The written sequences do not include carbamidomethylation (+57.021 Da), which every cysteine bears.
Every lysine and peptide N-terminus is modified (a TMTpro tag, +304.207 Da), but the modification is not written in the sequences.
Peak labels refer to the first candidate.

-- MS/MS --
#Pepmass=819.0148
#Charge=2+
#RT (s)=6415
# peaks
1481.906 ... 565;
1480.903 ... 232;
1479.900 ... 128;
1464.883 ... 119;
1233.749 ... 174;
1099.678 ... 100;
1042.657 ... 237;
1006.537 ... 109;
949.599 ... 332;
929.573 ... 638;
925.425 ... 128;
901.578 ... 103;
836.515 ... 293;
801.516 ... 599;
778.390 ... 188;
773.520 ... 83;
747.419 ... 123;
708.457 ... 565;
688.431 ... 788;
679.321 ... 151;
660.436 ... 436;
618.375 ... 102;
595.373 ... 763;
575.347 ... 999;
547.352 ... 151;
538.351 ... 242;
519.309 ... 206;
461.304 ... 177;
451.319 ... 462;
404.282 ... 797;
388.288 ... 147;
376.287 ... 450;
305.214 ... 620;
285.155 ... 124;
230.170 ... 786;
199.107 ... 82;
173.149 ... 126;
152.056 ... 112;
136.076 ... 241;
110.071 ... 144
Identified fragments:
m/z 575.347: b3
m/z 404.282: b1
m/z 688.431: b4
m/z 595.373: y3
m/z 929.573: b6
m/z 305.214: tag ion
m/z 801.516: b5
m/z 708.457: y4
m/z 451.319: y1
m/z 376.287: a1
m/z 660.436: a4
m/z 949.599: y6
m/z 836.515: y5
m/z 538.351: y2
m/z 1042.657: b7
m/z 461.304: b2
m/z 1233.749: y9
m/z 547.352: a3
m/z 285.155: int(GNI)
m/z 901.578: a6
m/z 1099.678: b8
m/z 773.520: a5
First choice: VGNILQLGSK - secure
PTMs: only the fixed ones
Molecular formula: C61[13C]14H131N15[15N]4O20
Calculated monoisotopic mass: 1636.0169 Da
Explained intensity: 71%
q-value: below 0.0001
Observed mass: 1636.015 Da
Another precursor seems to contribute: DGDSVM[+15.9949]VLPTIPEEEAK, charge 3, m/z 818.77; its peaks: b4 679.321, b5 778.390, b6 925.425, y6 1006.537

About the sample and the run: The sample derives from Homo sapiens. Proteins were digested with trypsin. Peptides were fragmented with HCD and the spectra were recorded on Orbitrap Exploris 480.